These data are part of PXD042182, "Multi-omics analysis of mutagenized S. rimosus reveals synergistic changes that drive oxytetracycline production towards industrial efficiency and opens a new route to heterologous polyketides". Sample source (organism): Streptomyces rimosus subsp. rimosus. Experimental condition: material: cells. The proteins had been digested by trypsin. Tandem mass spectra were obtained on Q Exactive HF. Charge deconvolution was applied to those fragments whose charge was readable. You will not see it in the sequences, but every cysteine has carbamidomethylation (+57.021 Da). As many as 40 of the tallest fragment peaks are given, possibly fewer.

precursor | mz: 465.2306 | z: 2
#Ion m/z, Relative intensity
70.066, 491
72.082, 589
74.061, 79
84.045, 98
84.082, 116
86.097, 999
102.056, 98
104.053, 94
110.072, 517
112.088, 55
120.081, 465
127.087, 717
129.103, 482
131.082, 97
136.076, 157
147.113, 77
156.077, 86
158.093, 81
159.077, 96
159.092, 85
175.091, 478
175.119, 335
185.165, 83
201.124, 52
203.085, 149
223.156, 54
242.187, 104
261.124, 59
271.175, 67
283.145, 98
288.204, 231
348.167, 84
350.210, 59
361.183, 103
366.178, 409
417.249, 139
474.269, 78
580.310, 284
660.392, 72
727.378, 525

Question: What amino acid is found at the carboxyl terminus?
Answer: Arginine, R.

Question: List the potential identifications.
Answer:
- AMFYELR (prob. 0.99)

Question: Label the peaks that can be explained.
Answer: 84.045 Imm-E-H2O, 86.097 Imm-L/I, 102.056 Imm-E, 104.053 Imm-M, 112.088 Imm-R-NH3, 120.081 Imm-F, 136.076 Imm-Y, 158.093 y1-NH3, 175.091 a2, 175.119 y1, 203.085 b2, 271.175 y2-NH3, 288.204 y2, 417.249 y3, 580.310 y4, 727.378 y5